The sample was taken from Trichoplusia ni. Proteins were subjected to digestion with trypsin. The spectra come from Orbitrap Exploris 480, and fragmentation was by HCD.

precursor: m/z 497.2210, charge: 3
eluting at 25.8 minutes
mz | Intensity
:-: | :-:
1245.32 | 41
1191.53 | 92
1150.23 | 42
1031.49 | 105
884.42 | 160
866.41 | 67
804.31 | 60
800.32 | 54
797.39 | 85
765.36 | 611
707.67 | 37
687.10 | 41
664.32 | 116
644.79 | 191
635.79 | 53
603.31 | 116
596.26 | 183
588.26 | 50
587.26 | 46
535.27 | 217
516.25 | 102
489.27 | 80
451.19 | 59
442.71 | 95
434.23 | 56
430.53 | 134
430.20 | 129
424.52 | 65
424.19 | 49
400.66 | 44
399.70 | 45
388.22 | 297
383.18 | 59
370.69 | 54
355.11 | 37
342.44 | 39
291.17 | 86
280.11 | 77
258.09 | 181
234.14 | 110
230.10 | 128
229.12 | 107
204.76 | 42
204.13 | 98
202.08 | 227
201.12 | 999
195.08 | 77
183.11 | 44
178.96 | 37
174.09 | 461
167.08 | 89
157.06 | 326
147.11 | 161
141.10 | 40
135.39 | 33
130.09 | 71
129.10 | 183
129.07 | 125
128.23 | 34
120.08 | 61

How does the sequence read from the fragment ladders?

Precursor record: m/z 497.2210 | charge 3+ | neutral mass 1488.641 Da.

The y series goes from the C-terminus, and its starting value is water plus a proton (19.018):
y1 147.11: +128.09 = K
y2 204.13: +57.02 = G
y3 291.17: +87.04 = S
y4 388.22: +97.05 = P
y5 489.27: +101.05 = T
y6 603.31: +114.04 = N
y8 797.39: +194.08 = a gap that could be G + H
y9 884.42: +87.03 = S
y10 1031.49: +147.07 = F
y11 1191.53: +160.04 = C(+57.02)
Subtracting the last y ion from MH+: 298.12 = a gap, not read here

The steps fix <gap 298.12>C[Carbamidomethyl]FS<gap 194.08>NTPSGK, where a mass stands for residues that they leave open.

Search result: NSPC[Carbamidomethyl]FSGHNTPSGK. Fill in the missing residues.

The gap of 298.12 is NSP, calculated 298.128.
The gap of 194.08 is GH, calculated 194.080.
Whole peptide: calculated 1488.642 Da, measured 1488.641.

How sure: high
Explained peaks:
m/z 174.09: a2
m/z 388.22: y4
m/z 202.08: b2
m/z 644.79: y12++
m/z 596.26: y11++
m/z 129.10: y1-H2O
m/z 147.11: y1
m/z 884.42: y9
m/z 430.53: y12+++ 13C
m/z 430.20: y12+++
m/z 603.31: y6
m/z 1031.49: y10
m/z 516.25: y10++
m/z 204.13: y2
m/z 442.71: y9++
m/z 1191.53: y11
m/z 291.17: y3
m/z 797.39: y8
m/z 489.27: y5
m/z 130.09: y1-NH3
m/z 866.41: y9-H2O
m/z 120.08: immonium F
m/z 370.69: y7++
m/z 635.79: y12-H2O++
m/z 587.26: y11-H2O++